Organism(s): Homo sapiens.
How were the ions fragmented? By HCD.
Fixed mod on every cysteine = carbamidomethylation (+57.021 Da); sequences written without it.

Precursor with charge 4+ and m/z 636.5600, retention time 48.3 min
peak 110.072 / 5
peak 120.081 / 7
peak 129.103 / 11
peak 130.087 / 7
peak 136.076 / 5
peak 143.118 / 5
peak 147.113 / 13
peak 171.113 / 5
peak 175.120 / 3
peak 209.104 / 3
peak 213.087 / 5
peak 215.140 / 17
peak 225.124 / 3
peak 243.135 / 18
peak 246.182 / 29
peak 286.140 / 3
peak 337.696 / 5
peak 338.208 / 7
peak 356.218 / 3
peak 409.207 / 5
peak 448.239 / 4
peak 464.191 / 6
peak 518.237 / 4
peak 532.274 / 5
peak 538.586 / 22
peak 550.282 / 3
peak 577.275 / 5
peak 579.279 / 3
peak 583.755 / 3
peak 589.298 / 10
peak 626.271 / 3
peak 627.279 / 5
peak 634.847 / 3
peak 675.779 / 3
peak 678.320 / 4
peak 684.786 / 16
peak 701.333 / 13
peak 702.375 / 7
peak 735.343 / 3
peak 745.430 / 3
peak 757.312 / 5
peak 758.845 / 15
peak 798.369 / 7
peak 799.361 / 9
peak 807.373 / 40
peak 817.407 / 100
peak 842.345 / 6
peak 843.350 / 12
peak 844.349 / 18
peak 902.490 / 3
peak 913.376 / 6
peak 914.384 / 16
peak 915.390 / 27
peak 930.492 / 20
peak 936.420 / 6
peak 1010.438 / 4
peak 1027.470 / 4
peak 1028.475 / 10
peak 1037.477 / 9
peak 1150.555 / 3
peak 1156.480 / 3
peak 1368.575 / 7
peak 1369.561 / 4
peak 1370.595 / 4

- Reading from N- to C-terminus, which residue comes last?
  It is lysine (K).

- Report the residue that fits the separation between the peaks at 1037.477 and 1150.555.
  The match is leucine or isoleucine (L/I): gap 113.078, residue mass 113.084.

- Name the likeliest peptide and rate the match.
  DRIM[Oxidation]GLDLPDGGHLTHGYMSDVK (99%)

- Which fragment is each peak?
  110.07 -> imm H | 129.10 -> y1-18 | 130.09 -> y1-17 | 136.08 -> imm Y | 147.11 -> y1 | 246.18 -> y2 | 286.14 -> b5-18^2+ | 448.24 -> y4 | 464.19 -> int(PDGGH) | 538.59 -> y15^3+ | 577.28 -> int(PDGGHL) | 579.28 -> y5 | 701.33 -> y13^2+ | 758.85 -> y14^2+ | 798.37 -> y15-18^2+ | 799.36 -> y7 | 807.37 -> y15^2+ | 936.42 -> y8 | 1037.48 -> y9 | 1150.56 -> y10

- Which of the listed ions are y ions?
  y1, y2, y4, y5, y7, y8, y9, y10, y13, y14 and y15.